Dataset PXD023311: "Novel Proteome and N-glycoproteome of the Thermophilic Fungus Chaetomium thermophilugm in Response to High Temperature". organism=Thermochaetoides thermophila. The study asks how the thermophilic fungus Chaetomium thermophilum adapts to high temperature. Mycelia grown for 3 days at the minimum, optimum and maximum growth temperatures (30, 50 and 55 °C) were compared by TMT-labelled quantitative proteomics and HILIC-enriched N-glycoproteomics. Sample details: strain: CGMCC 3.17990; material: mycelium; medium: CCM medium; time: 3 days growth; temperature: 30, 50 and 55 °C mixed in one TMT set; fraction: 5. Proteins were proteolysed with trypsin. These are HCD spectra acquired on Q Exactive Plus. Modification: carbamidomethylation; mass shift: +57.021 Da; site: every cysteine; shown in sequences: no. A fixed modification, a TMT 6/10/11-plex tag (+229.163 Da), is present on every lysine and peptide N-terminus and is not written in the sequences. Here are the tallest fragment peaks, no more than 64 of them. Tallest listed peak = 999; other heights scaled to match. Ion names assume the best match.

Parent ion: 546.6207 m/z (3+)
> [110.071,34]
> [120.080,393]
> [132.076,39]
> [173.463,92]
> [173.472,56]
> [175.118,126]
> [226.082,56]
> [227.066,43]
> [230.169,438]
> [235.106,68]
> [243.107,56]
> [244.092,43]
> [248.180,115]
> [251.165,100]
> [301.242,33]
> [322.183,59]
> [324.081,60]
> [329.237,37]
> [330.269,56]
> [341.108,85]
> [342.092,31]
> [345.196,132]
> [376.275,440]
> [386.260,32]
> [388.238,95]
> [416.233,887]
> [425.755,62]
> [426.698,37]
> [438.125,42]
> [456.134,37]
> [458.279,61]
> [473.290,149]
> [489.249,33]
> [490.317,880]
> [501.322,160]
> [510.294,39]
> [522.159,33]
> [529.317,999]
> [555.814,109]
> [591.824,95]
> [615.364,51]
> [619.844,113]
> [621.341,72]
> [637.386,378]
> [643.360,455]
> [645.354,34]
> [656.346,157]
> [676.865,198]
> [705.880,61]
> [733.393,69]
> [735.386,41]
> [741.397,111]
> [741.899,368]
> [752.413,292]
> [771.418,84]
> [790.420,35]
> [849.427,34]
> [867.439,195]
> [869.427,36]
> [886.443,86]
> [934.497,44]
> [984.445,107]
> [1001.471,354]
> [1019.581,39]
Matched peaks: 376.275: y1 +K; 490.317: y2 +N; 637.386: y3 +F; 752.413: y4 +D; 867.439: y5 +D; 345.196: b1 +D; 416.233: b2 +A; 529.317: b3 +I; 643.360: b4 +N; 771.418: b5 +Q; 886.443: b6 +D; 1001.471: b7 +D; 473.290: y2-17; 735.386: y4-17; 849.427: y5-18; 489.249: y6-18^2; 984.445: b7-17; 388.238: a2; 501.322: a3; 615.364: a4; 243.107: NQ internal; 244.092: QD internal; 120.080: imm(F); 230.169: tag ion
Assignment: DAINQDDFNK (almost certain)
PTMs: only the fixed ones; Theoretical neutral mass: 1636.8462 Da; Cleavages seen: 9 of 9; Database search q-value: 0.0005; Protein: 26S protease subunit RPT4 (26S protease subunit SUG2)-like protein (CTHT_0003750, G0RZQ0); Order not fixed by the main ion series: none